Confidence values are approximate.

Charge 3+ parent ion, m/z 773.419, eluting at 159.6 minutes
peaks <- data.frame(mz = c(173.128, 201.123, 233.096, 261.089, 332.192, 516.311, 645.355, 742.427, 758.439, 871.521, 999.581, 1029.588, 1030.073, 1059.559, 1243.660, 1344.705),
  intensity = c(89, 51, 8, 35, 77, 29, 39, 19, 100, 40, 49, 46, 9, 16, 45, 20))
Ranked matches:
1) MEVIRLPGYTEDEKINIAVK, 60%
Measured neutral mass: 2317.235 Da
Peak labels:
y9+ 1029.59
b2+ 261.09
b6+ 742.43
b9+ 1059.56
a2+ 233.10

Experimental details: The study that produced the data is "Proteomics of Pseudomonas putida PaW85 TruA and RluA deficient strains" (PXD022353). Source organism: Pseudomonas putida KT2440. Recorded for this sample: strain: PaW85 (KT2440 isogenic); material: whole cells; genotype: rluA deletion; medium: M9 glucose + casamino acids; time: mid-log phase. The digest was prepared with trypsin. Mass spectrometer used: LTQ Orbitrap XL.